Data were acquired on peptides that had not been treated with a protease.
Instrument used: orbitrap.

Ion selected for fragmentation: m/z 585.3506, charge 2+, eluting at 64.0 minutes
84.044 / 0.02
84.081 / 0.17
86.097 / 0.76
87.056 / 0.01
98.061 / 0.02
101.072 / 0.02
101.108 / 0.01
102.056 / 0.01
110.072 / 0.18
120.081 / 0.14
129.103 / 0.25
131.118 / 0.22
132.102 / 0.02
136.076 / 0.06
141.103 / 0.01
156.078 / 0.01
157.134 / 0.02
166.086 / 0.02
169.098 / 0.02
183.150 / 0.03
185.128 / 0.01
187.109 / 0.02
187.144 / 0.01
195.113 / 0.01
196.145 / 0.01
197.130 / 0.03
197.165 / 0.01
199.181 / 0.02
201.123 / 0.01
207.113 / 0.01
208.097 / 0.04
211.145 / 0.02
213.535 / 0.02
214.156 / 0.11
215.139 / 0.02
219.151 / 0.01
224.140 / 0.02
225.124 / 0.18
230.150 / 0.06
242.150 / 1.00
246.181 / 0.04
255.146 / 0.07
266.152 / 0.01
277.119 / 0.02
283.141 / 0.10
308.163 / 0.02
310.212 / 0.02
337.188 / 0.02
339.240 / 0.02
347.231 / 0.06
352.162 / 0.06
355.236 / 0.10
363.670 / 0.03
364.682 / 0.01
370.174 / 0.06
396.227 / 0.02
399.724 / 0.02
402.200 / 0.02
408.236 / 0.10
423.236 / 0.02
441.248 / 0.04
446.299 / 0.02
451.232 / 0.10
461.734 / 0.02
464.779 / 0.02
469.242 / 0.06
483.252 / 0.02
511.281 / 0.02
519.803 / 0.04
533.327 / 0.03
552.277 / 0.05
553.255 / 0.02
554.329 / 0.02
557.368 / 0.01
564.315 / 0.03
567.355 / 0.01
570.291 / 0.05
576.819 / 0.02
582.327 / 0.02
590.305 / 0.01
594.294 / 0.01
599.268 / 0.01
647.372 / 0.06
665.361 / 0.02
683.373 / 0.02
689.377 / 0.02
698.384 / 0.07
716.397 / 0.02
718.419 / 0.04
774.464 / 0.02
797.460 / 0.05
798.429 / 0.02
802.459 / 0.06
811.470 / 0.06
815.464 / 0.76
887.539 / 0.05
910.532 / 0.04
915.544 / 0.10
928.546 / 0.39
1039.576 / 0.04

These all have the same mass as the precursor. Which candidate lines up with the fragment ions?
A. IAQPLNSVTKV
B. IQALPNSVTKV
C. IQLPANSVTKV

Choice C (IQLPANSVTKV). A count of matched b and y ions gives 6 for A, 8 for B and 12 for C.

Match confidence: 99%
Ions assigned: 242.15 b2, 86.10 Imm-L/I, 815.46 y8, 928.55 y9, 225.12 b2-NH3, 84.08 Imm-K-NH3, 214.16 a2, 283.14 PAN internal, 355.24 b3, 408.24 y8 2+, 469.24 PANSV internal, 230.15 TK internal, 347.23 y3, 370.17 PANS internal, 647.37 y6, 570.29 PANSVT internal, 797.46 y8-H2O, 519.80 y10-H2O 2+, 718.42 y7, 246.18 y2, 910.53 y9-H2O, 1039.58 y10-NH3, 533.33 y5, 183.15 LP-CO internal, 464.78 y9 2+, 84.04 Imm-Q-NH3, 169.10 PA internal, 187.11 SV internal, 101.07 Imm-Q, 399.72 y8-NH3 2+, 211.15 LP internal, 446.30 y4, 798.43 y8-NH3, 402.20 NSVT internal, 396.23 LPAN internal, 224.14 b2-H2O, 201.12 VT internal, 101.11 Imm-K, 141.10 PA-CO internal, 87.06 Imm-N